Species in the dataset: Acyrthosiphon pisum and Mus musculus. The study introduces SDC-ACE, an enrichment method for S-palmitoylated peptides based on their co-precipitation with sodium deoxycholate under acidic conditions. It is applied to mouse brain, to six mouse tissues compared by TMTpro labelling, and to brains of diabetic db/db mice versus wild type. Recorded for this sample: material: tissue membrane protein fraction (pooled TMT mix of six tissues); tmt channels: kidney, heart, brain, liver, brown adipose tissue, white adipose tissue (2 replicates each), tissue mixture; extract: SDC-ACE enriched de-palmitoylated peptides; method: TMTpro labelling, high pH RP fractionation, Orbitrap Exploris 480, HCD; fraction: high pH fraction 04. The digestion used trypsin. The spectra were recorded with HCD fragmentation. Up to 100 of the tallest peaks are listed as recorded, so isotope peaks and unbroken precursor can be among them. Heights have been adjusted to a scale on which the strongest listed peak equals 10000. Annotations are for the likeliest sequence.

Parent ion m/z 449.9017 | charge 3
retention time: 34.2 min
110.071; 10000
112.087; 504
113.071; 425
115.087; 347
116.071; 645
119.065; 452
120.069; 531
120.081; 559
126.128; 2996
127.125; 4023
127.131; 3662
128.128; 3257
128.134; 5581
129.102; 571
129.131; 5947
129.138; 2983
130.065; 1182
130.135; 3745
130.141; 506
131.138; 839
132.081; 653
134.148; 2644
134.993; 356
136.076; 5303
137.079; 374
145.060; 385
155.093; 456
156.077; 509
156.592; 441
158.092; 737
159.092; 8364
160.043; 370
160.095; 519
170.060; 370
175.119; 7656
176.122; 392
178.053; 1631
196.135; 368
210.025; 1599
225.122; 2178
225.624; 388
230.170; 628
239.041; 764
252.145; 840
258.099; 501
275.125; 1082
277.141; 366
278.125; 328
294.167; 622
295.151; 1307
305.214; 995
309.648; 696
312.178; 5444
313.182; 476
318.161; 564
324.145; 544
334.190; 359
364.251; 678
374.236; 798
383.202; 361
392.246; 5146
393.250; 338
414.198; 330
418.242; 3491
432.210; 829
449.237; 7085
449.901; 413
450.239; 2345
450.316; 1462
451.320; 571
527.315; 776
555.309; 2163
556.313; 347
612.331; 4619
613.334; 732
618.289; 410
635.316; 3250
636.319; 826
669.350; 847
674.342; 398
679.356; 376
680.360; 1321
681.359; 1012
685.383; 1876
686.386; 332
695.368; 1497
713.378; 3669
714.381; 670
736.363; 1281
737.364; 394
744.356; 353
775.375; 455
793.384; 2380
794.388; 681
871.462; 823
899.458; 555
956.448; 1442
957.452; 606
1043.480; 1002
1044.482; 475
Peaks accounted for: 175.119 is y1; 312.178 is y2; 156.592 is y2²⁺; 225.122 is y3²⁺; 635.316 is y4; 318.161 is y4²⁺; 736.363 is y5; 793.384 is y6; 956.448 is y7; 392.246 is b1; 555.309 is b2; 612.331 is b3; 713.378 is b4; 899.458 is b5; 158.092 is y1-NH3; 294.167 is y2-H2O; 295.151 is y2-NH3; 432.210 is y3-NH3; 618.289 is y4-NH3; 309.648 is y4-NH3²⁺; 775.375 is y6-H2O; 695.368 is b4-H2O; 364.251 is a1; 527.315 is a2; 685.383 is a4; 871.462 is a5; 449.901 is parent³⁺; 674.342 is parent²⁺; 275.125 is internal HH; 324.145 is internal WH; 110.071 is immonium H; 112.087 is immonium R-NH3; 136.076 is immonium Y; 159.092 is immonium W; 305.214 is whole tag; 126.128 is reporter ion; 127.125 is reporter ion; 127.131 is reporter ion; 128.128 is reporter ion; 128.134 is reporter ion; 129.131 is reporter ion; 129.138 is reporter ion; 130.135 is reporter ion; 130.141 is reporter ion; 131.138 is reporter ion; 134.148 is reporter ion; 137.079 is immonium Y+i; 160.095 is immonium W+i; 176.122 is y1+i; 225.624 is y3²⁺+i; 313.182 is y2+i; 393.250 is b1+i; 556.313 is b2+i; 613.334 is b3+i; 636.319 is y4+i; 686.386 is a4+i; 714.381 is b4+i; 737.364 is y5+i; 794.388 is y6+i; 957.452 is y7+i
First choice: [+304.2071]-SYGTWHHR, probability 99%
Precursor error: +2.1 ppm
Share of listed intensity explained: 77%
Backbone bonds with an ion: 7 of 7
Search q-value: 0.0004
Protein match: Geranylgeranyl transferase type-2 subunit alpha (Rabggta, Q9JHK4)
Residues: 106-113
Stretches of unproven order: none